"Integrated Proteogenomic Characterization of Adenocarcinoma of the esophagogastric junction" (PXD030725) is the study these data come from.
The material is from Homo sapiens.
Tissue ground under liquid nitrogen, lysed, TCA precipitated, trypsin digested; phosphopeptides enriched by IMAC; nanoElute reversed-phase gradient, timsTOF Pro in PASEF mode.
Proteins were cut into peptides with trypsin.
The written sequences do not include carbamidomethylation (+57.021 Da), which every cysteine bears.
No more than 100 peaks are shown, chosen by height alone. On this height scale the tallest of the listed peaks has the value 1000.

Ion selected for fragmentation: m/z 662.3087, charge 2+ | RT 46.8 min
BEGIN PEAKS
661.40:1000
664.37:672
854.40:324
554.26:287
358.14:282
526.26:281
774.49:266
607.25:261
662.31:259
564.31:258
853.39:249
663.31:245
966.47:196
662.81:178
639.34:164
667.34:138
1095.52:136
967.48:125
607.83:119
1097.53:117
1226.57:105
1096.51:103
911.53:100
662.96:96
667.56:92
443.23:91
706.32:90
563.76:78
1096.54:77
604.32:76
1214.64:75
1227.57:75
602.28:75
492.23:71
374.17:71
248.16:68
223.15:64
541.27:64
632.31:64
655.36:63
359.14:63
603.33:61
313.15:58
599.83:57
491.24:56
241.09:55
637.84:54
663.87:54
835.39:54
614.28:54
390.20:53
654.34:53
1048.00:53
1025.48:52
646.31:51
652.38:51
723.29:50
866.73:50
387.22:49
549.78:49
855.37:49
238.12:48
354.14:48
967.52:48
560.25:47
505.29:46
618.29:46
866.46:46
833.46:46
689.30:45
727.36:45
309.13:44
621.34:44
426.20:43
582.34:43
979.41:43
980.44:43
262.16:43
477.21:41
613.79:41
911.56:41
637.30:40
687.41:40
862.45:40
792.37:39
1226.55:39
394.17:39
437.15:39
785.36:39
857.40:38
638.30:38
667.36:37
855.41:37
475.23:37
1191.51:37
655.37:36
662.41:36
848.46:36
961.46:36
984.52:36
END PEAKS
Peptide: PMEIFVDDETK [0.99]
PTMs: none; Theoretical neutral mass: 1322.6064 Da; Precursor error: -2.7 ppm; Intensity explained: 27%; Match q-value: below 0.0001; From protein: Spliceosome RNA helicase DDX39B (DDX39B, Q13838); Measured neutral mass: 1322.603 Da; Stretches of unproven order: D8-E9, T10-K11
Matched peaks: 248.16 -> y2; 358.14 -> b3; 359.14 -> b3 isotope; 374.17 -> internal MEI; 475.23 -> y8-NH3++; 492.23 -> y4; 607.25 -> y5; 613.79 -> y10++; 618.29 -> b5; 662.31 -> precursor++; 662.81 -> precursor++ isotope; 663.31 -> precursor++ 2nd isotope; 689.30 -> y6-NH3; 706.32 -> y6; 835.39 -> y7-H2O; 853.39 -> y7; 966.47 -> y8; 967.48 -> y8 isotope; 1095.52 -> y9; 1096.51 -> y9 isotope; 1226.55 -> y10